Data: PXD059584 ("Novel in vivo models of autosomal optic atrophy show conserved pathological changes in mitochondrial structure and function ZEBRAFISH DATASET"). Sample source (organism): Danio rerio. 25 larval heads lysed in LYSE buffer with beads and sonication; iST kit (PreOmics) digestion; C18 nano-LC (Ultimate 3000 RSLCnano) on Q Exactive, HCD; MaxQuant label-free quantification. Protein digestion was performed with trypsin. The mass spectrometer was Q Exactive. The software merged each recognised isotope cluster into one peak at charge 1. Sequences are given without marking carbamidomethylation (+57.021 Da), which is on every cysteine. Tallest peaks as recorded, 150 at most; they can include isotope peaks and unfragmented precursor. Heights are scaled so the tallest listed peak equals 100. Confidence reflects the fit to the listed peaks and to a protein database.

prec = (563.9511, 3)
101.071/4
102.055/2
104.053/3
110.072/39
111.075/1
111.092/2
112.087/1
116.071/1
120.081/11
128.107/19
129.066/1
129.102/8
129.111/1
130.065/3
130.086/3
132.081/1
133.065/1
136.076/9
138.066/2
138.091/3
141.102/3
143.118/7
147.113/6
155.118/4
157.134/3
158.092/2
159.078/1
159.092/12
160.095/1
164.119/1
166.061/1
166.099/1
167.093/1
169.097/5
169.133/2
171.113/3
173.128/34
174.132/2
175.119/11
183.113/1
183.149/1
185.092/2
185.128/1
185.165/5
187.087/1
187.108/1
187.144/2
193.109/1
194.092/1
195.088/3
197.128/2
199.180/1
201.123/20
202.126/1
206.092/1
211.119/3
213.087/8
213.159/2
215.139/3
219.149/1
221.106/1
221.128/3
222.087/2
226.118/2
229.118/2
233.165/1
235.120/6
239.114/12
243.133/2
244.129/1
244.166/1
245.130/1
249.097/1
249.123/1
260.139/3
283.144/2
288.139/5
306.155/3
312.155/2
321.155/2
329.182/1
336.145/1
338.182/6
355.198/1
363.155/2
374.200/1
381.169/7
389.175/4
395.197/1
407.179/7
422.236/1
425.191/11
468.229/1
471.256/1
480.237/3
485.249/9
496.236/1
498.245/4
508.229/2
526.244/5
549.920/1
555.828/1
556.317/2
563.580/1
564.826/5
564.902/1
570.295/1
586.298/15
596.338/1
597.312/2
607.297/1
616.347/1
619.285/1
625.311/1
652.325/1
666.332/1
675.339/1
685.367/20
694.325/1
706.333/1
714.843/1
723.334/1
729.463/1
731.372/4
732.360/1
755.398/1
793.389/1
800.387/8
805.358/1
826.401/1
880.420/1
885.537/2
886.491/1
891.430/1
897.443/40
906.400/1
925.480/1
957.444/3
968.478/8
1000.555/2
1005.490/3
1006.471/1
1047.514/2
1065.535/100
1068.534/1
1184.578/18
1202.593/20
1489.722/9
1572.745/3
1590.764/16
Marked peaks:
| m/z | ion |
|---|---|
| 110.072 | Imm-H |
| 111.075 | Imm-H M+1 |
| 112.087 | Imm-R-NH3 |
| 120.081 | Imm-F |
| 136.076 | Imm-Y |
| 141.102 | internal PA-CO |
| 158.092 | y1-NH3 |
| 159.092 | Imm-W |
| 160.095 | Imm-W M+1 |
| 169.097 | internal PA |
| 173.128 | a2 |
| 174.132 | a2 M+1 |
| 175.119 | y1 |
| 183.113 | b2-H2O |
| 185.092 | internal PD-CO |
| 201.123 | b2 |
| 202.126 | b2 M+1 |
| 211.119 | internal TH-CO |
| 213.087 | internal PD |
| 221.128 | internal TF-CO |
| 235.120 | internal HP |
| 239.114 | internal TH |
| 243.133 | y3 2+ |
| 249.123 | internal TF |
| 306.155 | internal HPA |
| 312.155 | internal PDV |
| 321.155 | y2-NH3 |
| 338.182 | y2 |
| 407.179 | internal WTH-H2O |
| 425.191 | internal WTH |
| 468.229 | y3-NH3 |
| 485.249 | y3 |
| 526.244 | internal TWTH |
| 586.298 | y4 |
| 597.312 | a5 |
| 607.297 | b5-H2O |
| 625.311 | b5 |
| 652.325 | y11 2+ |
| 685.367 | y5 |
| 723.334 | internal PDVTFY |
| 793.389 | b7 |
| 800.387 | y6 |
| 880.420 | y7-NH3 |
| 897.443 | y7 |
| 968.478 | y8 |
| 1005.490 | b9 |
| 1047.514 | y9-H2O |
| 1065.535 | y9 |
| 1184.578 | y10-H2O |
| 1202.593 | y10 |
| 1489.722 | y12 |
| 1572.745 | y13-H2O |
| 1590.764 | y13 |
Possible identities:
* VTWTHPAPDVTFYR, probability 0.99
Mods: none
Mass error: +0.2 ppm
Cleavages seen: 13 of 13
Protein: Collagen alpha-1(XIV) chain isoform X4 (col14a1b, A0AC58HZE6)
Neutral mass: 1688.831 Da